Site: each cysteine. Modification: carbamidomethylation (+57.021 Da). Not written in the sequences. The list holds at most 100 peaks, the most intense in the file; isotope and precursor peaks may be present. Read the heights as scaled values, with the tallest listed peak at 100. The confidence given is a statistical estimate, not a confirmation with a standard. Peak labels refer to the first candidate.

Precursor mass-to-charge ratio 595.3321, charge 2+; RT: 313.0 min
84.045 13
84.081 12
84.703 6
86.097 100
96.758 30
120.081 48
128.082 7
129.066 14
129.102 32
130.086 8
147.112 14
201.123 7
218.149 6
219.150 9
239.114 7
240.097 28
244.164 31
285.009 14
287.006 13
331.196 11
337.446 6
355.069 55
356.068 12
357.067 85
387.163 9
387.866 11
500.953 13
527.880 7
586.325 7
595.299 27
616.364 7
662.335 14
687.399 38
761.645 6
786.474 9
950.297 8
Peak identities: y1 = 147.112 | y2 = 244.164 | y3 = 331.196 | y6 = 616.364 | y7 = 687.399 | y8 = 786.474 | y1-H2O = 129.102 | y1-NH3 = 130.086 | b2-H2O = 239.114 | b2-NH3 = 240.097 | b3-NH3 = 387.163 | parent-H2O²⁺ = 586.325 | Q-NH3 immonium = 84.045 | K-NH3 immonium = 84.081 | L/I immonium = 86.097 | F immonium = 120.081
Proposed sequence: QQFVATLASPK
Certainty: 0.99
Alternatives: nothing close
Modifications: none
Monoisotopic mass: 1188.6503 Da
Matched intensity: 52%
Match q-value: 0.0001
Neutral mass: 1188.650 Da

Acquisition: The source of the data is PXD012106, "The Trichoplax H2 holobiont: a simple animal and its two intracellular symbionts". Derived from Trichoplax sp. H2. Sample conditions: material: whole animals. The digest was prepared with trypsin. MS/MS on Q Exactive, fragmentation by HCD.